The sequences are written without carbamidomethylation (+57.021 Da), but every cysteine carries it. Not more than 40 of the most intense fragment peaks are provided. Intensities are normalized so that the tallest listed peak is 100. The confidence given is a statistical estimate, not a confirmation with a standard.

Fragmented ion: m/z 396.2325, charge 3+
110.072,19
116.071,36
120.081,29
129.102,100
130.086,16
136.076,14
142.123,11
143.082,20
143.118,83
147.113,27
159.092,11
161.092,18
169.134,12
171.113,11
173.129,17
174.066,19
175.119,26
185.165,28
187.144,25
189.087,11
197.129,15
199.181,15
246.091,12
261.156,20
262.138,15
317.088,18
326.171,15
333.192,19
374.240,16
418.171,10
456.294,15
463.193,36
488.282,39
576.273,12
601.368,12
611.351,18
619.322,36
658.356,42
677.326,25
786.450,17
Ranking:
* STVIKPVEWK | almost certain, 99%
Theoretical neutral mass: 1185.6758 Da; Mass error: -0.1 ppm; Intensity explained: 28%; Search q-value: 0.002; Measured neutral mass: 1185.676 Da; Stretches of unproven order: S1-T2, V3-I4, P6-E8
Explained peaks: 129.102 = y1-H2O | 130.086 = y1-NH3 | 147.113 = y1 | 159.092 = imm W | 161.092 = a2 | 189.087 = b2 | 333.192 = y2 | 658.356 = y5 | 786.450 = y6

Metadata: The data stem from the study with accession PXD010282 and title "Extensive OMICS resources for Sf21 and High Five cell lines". Species in the dataset: Spodoptera frugiperda and Trichoplusia ni. Recorded for this sample: strain: Sf21; material: cells; extract: tryptic peptides, high pH reversed-phase prefractionated; method: MaxQuant Andromeda peak list, HCD FTMS. Digestion of the proteins employed trypsin. Fragment m/z values are singly charged equivalents where a charge could be assigned, and as recorded otherwise.